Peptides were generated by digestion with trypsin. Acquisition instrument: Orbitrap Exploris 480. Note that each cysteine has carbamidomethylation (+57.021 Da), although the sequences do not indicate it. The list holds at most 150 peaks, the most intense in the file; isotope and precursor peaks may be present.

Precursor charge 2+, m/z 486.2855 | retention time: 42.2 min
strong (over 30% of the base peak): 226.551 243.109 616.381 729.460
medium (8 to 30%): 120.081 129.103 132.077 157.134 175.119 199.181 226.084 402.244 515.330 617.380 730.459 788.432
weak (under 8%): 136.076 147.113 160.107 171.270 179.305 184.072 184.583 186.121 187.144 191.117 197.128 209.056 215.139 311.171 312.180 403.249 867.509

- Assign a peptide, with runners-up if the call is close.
    NQITLGGLR | confident

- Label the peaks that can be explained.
  175.119 [y1] | 402.244 [y4] | 515.330 [y5] | 616.381 [y6] | 729.460 [y7] | 243.109 [b2] | 226.084 [b2-NH3] | 187.144 [internal IT-CO] | 197.128 [internal IT-H2O] | 215.139 [internal IT] | 403.249 [y4 M+1] | 617.380 [y6 M+1] | 730.459 [y7 M+1]

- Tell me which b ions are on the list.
  b2.

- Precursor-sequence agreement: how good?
  Compared with the calculated m/z (486.2853), the error amounts to +0.5 ppm.

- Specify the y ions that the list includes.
  y1, y4, y5, y6 and y7.